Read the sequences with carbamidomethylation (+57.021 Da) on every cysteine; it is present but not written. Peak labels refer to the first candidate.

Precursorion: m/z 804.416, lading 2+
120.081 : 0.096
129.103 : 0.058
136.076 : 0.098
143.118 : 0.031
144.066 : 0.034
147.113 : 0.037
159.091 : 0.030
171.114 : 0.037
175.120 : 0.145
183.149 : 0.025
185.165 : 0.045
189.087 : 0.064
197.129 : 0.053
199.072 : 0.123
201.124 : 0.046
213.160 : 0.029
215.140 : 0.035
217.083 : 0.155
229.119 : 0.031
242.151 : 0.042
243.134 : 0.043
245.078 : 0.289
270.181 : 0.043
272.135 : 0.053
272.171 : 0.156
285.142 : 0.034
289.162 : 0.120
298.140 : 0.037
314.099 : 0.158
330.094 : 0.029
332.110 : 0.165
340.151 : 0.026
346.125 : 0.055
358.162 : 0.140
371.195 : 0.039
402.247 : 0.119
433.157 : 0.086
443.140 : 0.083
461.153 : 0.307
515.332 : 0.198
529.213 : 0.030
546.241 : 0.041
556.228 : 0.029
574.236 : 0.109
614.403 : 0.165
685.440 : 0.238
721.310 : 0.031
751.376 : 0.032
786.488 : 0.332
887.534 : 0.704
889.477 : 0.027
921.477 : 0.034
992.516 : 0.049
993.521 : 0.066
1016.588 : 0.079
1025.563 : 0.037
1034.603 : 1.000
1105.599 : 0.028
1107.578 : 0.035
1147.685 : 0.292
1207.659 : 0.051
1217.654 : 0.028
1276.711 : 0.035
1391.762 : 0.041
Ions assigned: 175.12 is y1+; 289.16 is y2+; 402.25 is y3+; 515.33 is y4+; 614.40 is y5+; 685.44 is y6+; 786.49 is y7+; 887.53 is y8+; 1034.60 is y9+; 1147.69 is y10+; 1391.76 is y12+; 217.08 is b2+; 332.11 is b3+; 461.15 is b4+; 574.24 is b5+; 721.31 is b6+; 272.14 is y2-NH3+; 1016.59 is y9-H2O+; 199.07 is b2-H2O+; 314.10 is b3-H2O+; 443.14 is b4-H2O+; 556.23 is b5-H2O+; 189.09 is a2+; 433.16 is a4+; 546.24 is a5+; 143.12 is AV-CO internal; 171.11 is AV internal; 185.17 is VL-CO internal; 213.16 is VL internal; 215.14 is EL-CO internal; 243.13 is EL internal; 245.08 is DE internal; 340.15 is DEL-H2O internal; 346.13 is TDE internal; 358.16 is DEL internal; 120.08 is immonium F
Possible peptides:
1. DTDELFTTAVLINR (confident)
Modified residues: none; Calculated mass: 1606.8203 Da; Bond coverage: 12 of 13; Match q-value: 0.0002; Protein: RsbT co-antagonist protein RsbRA (rsbRA, A0ABY3ZD38); Protein positions: 119-132; Organism: Streptomyces rimosus

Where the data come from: Source species: Streptomyces rimosus subsp. rimosus. Recorded for this sample: material: cells. Proteolysis: trypsin. Instrument of acquisition: Q Exactive HF. Fragments with a clear isotope pattern were recalculated as singly charged ions.